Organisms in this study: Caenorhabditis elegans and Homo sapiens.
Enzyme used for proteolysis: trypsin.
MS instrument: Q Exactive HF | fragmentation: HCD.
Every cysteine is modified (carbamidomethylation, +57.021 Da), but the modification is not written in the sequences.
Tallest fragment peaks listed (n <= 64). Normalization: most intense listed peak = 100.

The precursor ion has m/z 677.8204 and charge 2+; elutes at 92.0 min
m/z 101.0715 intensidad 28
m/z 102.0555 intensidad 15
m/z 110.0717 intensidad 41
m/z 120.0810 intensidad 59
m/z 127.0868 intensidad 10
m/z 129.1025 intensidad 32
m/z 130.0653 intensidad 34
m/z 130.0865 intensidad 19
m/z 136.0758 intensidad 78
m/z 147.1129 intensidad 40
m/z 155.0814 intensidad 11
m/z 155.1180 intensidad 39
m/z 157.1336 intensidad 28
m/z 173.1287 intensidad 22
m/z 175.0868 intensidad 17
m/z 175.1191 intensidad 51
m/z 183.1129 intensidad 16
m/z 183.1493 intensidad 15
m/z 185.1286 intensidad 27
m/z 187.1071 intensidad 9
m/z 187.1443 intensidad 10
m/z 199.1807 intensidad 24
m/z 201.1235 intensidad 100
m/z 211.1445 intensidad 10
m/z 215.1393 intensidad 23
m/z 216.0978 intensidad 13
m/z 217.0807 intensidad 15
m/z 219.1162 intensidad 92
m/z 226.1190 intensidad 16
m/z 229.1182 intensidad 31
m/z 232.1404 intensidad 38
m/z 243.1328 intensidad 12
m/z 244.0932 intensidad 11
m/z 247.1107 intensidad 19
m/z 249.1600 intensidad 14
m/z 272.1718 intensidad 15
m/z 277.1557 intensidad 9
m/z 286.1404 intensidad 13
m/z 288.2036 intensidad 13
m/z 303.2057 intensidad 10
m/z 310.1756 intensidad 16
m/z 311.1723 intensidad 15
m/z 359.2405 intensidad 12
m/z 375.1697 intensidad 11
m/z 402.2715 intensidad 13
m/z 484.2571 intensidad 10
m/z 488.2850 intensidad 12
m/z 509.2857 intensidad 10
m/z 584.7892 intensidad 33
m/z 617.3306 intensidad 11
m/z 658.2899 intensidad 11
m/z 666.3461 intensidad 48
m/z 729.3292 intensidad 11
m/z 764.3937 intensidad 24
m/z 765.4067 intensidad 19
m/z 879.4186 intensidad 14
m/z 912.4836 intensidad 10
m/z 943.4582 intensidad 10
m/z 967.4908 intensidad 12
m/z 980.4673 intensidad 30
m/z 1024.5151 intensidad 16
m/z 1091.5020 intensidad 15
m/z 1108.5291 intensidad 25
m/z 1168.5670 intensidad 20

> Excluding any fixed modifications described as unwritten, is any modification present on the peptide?
Yes. Modification entry: oxidation on M1.

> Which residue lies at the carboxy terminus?
Arginine (R)

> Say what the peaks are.
mz,ion
101.0715,immonium Q
102.0555,immonium E
120.0810,immonium F
175.1191,y1
183.1129,b2-CH4SO
219.1162,a2
247.1107,b2
288.2036,y2
311.1723,b3-CH4SO
359.2405,y3
375.1697,b3
488.2850,y4
617.3306,y5
764.3937,y6
879.4186,y7
980.4673,y8
1091.5020,y9-NH3
1108.5291,y9

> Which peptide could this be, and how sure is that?
M[+15.9949]VQTDFEEALR - 0.99